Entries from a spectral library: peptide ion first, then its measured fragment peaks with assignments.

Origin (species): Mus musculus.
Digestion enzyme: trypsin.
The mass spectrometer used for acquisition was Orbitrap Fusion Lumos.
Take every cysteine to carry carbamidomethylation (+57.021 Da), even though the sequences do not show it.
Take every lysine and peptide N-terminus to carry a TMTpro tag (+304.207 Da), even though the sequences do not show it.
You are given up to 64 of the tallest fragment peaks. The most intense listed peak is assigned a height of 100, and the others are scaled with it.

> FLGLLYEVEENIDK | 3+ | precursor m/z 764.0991
BEGIN PEAKS
119.049   2
120.080   2 (immonium F)
136.075   38 (immonium Y)
183.112   3
200.139   2
201.123   5 (int. EV-CO)
211.107   2 (int. EV-H2O)
213.086   1
226.081   2 (int. EN-H2O)
229.118   6 (int. EV)
230.170   8
232.176   1
241.081   5 (int. EE-H2O)
244.092   2 (int. EN)
249.159   4 (int. LY-CO)
259.092   3 (int. EE)
265.118   4 (int. YE-CO)
276.086   2
277.154   3 (int. LY)
293.112   17 (int. YE)
305.214   8 (tag ion)
340.150   1 (int. EVE-H2O)
355.124   3 (int. EEN-H2O)
358.160   2 (int. EVE)
373.134   2 (int. EEN)
388.287   6
392.181   2 (int. YEV)
406.196   3 (int. LYE)
424.287   3 (a1)
451.319   28 (y1)
452.282   13 (b1)
548.336   2 (y2-H2O)
548.371   1
565.365   9 (b2)
566.346   45 (y2)
576.330   2
620.378   1
622.387   37 (b3)
673.419   2
679.429   11 (y3)
689.414   2
707.476   13 (a4)
734.469   2
735.471   94 (b4)
776.446   3 (y4-NH3)
793.472   10 (y4)
820.560   5 (a5)
836.481   3
847.552   2
848.554   100 (b5)
904.508   1 (y5-H2O)
905.489   3 (y5-NH3)
922.514   6 (y5)
983.621   2 (a6)
1011.617   21 (b6)
1033.544   1 (y6-H2O)
1034.533   2 (y6-NH3)
1051.555   5 (y6)
1112.664   2 (a7)
1140.659   28 (b7)
1150.624   2 (y7)
1239.726   4 (b8)
1368.769   1 (b9)
END PEAKS
Certainty: firm

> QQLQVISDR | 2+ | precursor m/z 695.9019
BEGIN PEAKS
110.071   8
112.087   2 (immonium R-NH3)
120.080   2
136.075   5
148.841   2
148.853   5
148.864   8
148.883   5
148.896   3
155.081   3
158.092   3 (y1-NH3)
173.149   2
175.118   27 (y1)
181.579   2
221.103   3
230.170   16
232.176   2
233.128   2
242.149   3
249.097   9
273.119   2 (y2-NH3)
290.145   2 (y2)
305.214   17 (tag ion)
319.193   7
321.209   2
323.224   5
341.218   2
353.181   3
360.151   2 (y3-NH3)
362.182   4
362.235   10
370.208   4
376.214   4
376.251   2
388.287   4
405.277   2 (a1)
418.297   2
433.272   9 (b1)
451.319   14
490.258   2 (y4)
526.301   2
530.362   4
558.356   4
561.330   11 (b2)
579.378   5
588.377   3
590.333   2
615.379   2
616.381   3
674.414   6 (b3)
678.401   2
776.500   2
802.471   3 (b4)
803.474   5
831.470   2
833.521   5
902.540   2
959.534   4
1062.567   2
1162.633   7
1218.652   27
1220.643   2
1231.658   17
1235.675   100
END PEAKS
Certainty: firm

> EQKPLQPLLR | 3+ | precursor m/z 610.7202
BEGIN PEAKS
110.071   18
120.080   11
136.075   18
158.092   5 (y1-NH3)
159.091   5
175.118   29 (y1)
183.149   6
211.144   9
230.170   29
232.176   5
271.174   6 (y2-NH3)
288.202   6 (y2)
305.214   25 (tag ion)
323.224   23
339.202   9
376.251   5
388.288   15
406.262   6 (a1)
418.298   4
434.256   12 (b1)
451.320   45
481.313   9 (y4-NH3)
483.815   4
498.340   16 (y4)
522.357   12
546.357   7
548.373   13
562.315   6 (b2)
608.373   4
626.398   5 (y5)
804.282   17
836.532   30 (y7)
839.499   6
917.367   5
918.369   6
988.439   6
994.617   23 (b3)
1016.436   6
1018.690   7
1047.540   6
1204.754   12 (b5)
1240.776   13
1332.812   17 (b6)
1369.814   7
1396.898   6 (y9)
1427.835   5
1443.855   16
1492.854   6
1498.872   21
1502.882   14
1509.879   14
1511.875   11
1512.885   17
1515.892   31
1516.895   46
1519.909   39
1520.905   42
1543.888   8
1545.893   5
1547.901   18
1600.982   8
1656.999   13
1670.009   17
1674.023   100
END PEAKS
Certainty: firm